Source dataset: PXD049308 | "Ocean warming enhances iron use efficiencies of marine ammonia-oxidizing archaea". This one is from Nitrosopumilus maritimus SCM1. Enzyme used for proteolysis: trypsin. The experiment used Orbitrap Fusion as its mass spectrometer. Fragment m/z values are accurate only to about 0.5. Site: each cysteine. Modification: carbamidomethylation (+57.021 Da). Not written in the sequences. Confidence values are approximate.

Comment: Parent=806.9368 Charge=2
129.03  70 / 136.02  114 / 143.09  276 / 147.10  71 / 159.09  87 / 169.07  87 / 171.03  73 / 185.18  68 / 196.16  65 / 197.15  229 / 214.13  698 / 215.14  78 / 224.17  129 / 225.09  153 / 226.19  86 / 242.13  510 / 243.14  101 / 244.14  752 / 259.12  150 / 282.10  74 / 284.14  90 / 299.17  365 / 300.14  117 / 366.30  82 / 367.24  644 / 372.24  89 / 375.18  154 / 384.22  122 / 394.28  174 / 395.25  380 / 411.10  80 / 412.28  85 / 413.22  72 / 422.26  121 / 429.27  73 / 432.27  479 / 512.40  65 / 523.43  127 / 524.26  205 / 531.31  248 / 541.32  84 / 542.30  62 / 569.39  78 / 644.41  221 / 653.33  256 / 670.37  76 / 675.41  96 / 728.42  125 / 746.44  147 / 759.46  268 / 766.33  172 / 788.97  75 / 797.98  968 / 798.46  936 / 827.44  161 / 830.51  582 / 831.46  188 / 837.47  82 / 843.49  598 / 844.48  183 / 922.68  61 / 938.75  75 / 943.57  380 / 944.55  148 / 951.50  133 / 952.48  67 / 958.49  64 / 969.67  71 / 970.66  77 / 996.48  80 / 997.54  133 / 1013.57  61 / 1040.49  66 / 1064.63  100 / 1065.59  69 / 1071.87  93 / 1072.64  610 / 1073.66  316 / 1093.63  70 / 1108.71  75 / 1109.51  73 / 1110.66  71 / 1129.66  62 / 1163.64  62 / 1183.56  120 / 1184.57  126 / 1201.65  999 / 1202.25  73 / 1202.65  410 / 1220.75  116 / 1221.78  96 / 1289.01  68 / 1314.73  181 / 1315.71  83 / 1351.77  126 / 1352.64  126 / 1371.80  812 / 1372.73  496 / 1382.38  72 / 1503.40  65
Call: QLGIEELADLVGMPK (99%)
PTMs: none
Formula: C71H121N17O23S
Theoretical neutral mass: 1611.8542 Da
Matched intensity: 62%
Bonds covered: 13 of 14
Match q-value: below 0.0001
From protein: Uncharacterized protein (Nmar_1403, A9A3N7)
Residues: 47-61
Stretches of unproven order: Q1-L2
Peak annotations: {"147.10": "y1", "214.13": "a2", "224.17": "b2-H2O", "225.09": "b2-NH3", "242.13": "b2", "244.14": "y2", "282.10": "b3-NH3", "299.17": "b3", "375.18": "y3", "384.22": "a4", "394.28": "b4-H2O", "395.25": "b4-NH3", "412.28": "b4", "432.27": "y4", "523.43": "b5-H2O", "524.26": "b5-NH3", "531.31": "y5", "541.32": "b5", "644.41": "y6", "653.33": "b6-NH3", "670.37": "b6", "759.46": "y7", "797.98": "precursor-H2O++", "830.51": "y8", "831.46": "y8 M+1", "837.47": "b8-NH3", "943.57": "y9", "944.55": "y9 M+1", "951.50": "b9-H2O", "969.67": "b9", "1064.63": "b10-H2O", "1072.64": "y10", "1073.66": "y10 M+1", "1163.64": "b11-H2O", "1201.65": "y11", "1220.75": "b12-H2O", "1221.78": "b12-H2O M+1", "1314.73": "y12", "1315.71": "y12 M+1", "1351.77": "b13-H2O", "1352.64": "b13-H2O M+1", "1371.80": "y13", "1372.73": "y13 M+1"}